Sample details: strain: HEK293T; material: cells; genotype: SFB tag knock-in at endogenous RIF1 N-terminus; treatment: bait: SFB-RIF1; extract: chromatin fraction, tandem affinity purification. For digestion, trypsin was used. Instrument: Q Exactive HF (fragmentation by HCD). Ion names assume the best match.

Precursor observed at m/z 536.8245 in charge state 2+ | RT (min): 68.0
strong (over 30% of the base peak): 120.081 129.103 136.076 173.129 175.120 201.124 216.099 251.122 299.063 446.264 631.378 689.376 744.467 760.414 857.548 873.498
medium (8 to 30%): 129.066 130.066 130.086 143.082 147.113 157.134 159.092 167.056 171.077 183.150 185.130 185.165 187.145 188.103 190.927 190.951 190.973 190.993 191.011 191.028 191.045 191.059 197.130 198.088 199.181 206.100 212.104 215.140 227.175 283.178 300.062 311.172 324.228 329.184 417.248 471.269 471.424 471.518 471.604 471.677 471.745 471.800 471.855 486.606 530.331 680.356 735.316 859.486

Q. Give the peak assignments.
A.
* 631.378 = y5
* 744.467 = y6
* 175.120 = y1
* 857.548 = y7
* 216.099 = b2
* 188.103 = a2
* 198.088 = b2-H2O
* 311.172 = b3-H2O
* 329.184 = b3
* 530.331 = y4
* 417.248 = y3

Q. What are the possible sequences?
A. NTLITLIER
How sure: firm, 99%

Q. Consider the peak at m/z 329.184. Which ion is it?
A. Peak at m/z 329.184, assigned b3: the first 3 residues (NTL), charge 1+.